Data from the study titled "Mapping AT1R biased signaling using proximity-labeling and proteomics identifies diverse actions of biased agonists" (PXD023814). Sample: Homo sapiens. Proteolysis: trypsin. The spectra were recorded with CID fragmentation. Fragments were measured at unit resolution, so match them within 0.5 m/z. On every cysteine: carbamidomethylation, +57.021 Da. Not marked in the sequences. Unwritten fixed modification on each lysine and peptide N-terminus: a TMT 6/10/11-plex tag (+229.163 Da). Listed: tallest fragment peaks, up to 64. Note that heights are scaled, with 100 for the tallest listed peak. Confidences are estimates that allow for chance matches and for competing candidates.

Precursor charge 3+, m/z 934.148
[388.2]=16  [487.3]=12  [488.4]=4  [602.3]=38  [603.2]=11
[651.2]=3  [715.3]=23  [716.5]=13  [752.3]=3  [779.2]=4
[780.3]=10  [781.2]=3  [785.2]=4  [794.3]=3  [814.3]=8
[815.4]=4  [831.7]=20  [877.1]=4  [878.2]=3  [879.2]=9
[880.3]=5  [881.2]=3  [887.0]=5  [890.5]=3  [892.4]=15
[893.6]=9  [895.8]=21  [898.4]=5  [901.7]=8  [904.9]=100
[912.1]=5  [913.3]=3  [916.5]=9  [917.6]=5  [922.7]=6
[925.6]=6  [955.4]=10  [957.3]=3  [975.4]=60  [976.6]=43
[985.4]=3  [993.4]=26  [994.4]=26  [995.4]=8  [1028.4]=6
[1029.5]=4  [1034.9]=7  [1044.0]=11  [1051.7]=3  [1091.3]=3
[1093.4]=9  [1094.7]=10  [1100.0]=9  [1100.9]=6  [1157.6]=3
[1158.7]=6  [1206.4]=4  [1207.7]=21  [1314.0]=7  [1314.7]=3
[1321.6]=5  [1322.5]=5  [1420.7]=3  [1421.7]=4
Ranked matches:
1) T[Phospho]PSLALTPPQAEQEVDVLDVNVR [50%]
2) TPS[Phospho]LALTPPQAEQEVDVLDVNVR [35%]
Localization is not certain.
Protein match: Neurogenic locus notch homolog protein 2 (NOTCH2, Q04721); Observed mass: 2799.422 Da
Peak assignments for the leading candidate:
388.2 y3
487.3 y4
602.3 y5
715.3 y6
1028.4 y9
1157.6 y10
904.9 y16++
955.4 y17++
779.2 b5
892.4 b6
993.4 b7
887.0 b14++
1044.0 b17++
1100.0 b18++
1094.7 y20-H2O++
975.4 b7-H2O
895.8 y16-NH3++ or y16-H2O++
994.4 b17-H3PO4++ or b16++
488.4 y4 13C
603.2 y5 13C
716.5 y6 13C
893.6 b6 13C
1029.5 y9 13C